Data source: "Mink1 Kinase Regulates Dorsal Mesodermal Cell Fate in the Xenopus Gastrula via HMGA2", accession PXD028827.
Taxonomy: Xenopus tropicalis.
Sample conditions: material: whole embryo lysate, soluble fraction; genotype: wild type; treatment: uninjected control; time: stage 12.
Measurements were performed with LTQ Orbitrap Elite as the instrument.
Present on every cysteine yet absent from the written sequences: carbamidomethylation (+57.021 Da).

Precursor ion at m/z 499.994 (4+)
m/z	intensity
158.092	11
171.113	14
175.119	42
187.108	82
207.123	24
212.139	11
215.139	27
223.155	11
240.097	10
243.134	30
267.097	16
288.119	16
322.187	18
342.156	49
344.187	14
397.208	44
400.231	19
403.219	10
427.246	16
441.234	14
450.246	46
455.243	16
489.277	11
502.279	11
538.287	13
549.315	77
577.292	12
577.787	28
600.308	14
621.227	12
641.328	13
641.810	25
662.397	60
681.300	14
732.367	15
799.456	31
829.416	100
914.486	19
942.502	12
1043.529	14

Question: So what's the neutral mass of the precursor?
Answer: Computed: 1995.947 Da. Method: (m/z − 1.00728) × 4.

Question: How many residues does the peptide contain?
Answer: Peptide length = 16 residues.

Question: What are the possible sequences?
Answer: IETPPCQQEDHLVQFR, probability 0.99

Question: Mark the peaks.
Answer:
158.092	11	y1-NH3
171.113	14	?
175.119	42	y1
187.108	82	?
207.123	24	?
212.139	11	?
215.139	27	a2
223.155	11	?
240.097	10	?
243.134	30	b2
267.097	16	?
288.119	16	?
322.187	18	y2
342.156	49	?
344.187	14	?
397.208	44	?
400.231	19	y6++
403.219	10	?
427.246	16	?
441.234	14	b4
450.246	46	y3
455.243	16	?
489.277	11	?
502.279	11	?
538.287	13	b5
549.315	77	y4
577.292	12	y9-H2O++
577.787	28	y9-NH3++
600.308	14	?
621.227	12	?
641.328	13	?
641.810	25	y10-NH3++
662.397	60	y5
681.300	14	?
732.367	15	?
799.456	31	y6
829.416	100	?
914.486	19	y7
942.502	12	?
1043.529	14	y8

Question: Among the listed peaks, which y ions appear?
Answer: y1, y2, y3, y4, y5, y6, y7 and y8.

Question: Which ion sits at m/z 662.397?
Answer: That peak, m/z 662.397, is y5: the last 5 residues (LVQFR), charge 1+.

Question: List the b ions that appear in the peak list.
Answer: b2, b4 and b5.